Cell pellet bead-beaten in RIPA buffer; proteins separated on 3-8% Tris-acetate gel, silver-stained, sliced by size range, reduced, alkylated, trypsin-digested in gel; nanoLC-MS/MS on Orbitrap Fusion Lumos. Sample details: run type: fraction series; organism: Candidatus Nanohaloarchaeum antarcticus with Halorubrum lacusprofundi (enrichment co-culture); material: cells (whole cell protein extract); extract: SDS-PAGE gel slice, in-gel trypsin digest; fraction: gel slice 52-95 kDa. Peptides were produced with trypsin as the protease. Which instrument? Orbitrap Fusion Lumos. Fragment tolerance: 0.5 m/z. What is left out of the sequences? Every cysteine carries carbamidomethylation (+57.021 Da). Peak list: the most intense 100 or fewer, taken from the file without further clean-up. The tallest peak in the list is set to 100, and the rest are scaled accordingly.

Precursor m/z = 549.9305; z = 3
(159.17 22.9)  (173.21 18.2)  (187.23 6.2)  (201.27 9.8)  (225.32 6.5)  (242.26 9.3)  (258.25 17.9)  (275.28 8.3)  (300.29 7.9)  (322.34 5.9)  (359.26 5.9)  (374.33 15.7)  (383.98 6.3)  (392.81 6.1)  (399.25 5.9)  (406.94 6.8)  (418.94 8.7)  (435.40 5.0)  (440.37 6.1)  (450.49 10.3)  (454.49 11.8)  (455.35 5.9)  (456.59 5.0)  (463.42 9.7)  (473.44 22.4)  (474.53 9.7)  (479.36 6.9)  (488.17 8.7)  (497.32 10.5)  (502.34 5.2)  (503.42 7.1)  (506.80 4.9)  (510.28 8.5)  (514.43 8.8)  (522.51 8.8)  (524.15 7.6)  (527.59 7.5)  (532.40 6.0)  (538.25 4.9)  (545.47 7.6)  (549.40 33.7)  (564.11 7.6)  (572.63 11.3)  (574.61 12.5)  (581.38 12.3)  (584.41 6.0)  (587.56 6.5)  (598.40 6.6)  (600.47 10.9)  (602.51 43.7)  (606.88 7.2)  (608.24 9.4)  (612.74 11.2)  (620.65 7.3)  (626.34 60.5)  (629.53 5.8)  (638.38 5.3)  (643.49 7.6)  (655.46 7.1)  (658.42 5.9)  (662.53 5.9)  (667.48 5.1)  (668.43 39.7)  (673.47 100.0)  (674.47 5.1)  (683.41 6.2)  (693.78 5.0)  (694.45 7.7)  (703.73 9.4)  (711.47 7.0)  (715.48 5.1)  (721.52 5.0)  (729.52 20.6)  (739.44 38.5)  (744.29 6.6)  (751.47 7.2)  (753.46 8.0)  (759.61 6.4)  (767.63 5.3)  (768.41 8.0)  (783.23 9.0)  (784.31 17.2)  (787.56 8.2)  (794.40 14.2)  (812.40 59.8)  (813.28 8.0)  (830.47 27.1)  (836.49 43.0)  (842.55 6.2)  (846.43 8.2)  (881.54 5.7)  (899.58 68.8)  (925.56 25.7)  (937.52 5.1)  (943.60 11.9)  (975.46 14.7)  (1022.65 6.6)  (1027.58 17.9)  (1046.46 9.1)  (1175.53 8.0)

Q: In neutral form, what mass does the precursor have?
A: Computed: 1646.770 Da. Method: (m/z − 1.00728) × 3.

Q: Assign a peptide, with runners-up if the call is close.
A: {"SHNTGEWYAEVVQK": 0.99}

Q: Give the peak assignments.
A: 159.17 = imm(W), 225.32 = b2, 258.25 = y2-NH3, 275.28 = y2, 374.33 = y3, 406.94 = b7^2+, 418.94 = y7^2+, 440.37 = b4, 473.44 = y4, 474.53 = y4 isotope, 488.17 = b8^2+, 497.32 = b5, 584.41 = y5-H2O, 602.51 = y5, 608.24 = b6-H2O, 626.34 = b6, 673.47 = y6, 674.47 = y6 isotope, 751.47 = b13^2+, 794.40 = b7-H2O, 812.40 = b7, 813.28 = b7 isotope, 836.49 = y7, 975.46 = b8, 1022.65 = y8, 1046.46 = b9, 1175.53 = b10